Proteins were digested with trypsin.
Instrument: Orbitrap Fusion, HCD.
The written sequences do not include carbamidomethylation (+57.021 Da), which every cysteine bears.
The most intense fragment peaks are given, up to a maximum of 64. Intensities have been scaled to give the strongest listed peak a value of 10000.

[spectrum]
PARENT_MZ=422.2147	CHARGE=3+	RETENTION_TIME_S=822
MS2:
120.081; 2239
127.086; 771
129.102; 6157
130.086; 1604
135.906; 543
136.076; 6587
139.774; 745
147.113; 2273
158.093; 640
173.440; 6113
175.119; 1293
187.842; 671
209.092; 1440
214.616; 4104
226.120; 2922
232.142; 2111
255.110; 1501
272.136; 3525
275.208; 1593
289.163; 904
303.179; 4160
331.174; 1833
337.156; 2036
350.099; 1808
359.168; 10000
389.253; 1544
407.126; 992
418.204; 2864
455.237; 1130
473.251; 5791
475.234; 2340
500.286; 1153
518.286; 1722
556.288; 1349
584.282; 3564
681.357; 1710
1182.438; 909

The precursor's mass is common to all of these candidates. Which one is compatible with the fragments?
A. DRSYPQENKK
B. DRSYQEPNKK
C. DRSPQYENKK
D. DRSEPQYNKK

C, DRSPQYENKK.

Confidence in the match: 99%
Explained peaks: 129.102 y1-H2O; 130.086 y1-NH3; 136.076 Imm-Y; 147.113 y1; 226.120 internal PQ; 255.110 b2-NH3; 272.136 b2; 275.208 y2; 331.174 a3; 359.168 b3; 389.253 y3; 500.286 y4-H2O; 518.286 y4; 556.288 a5; 584.282 b5; 681.357 y5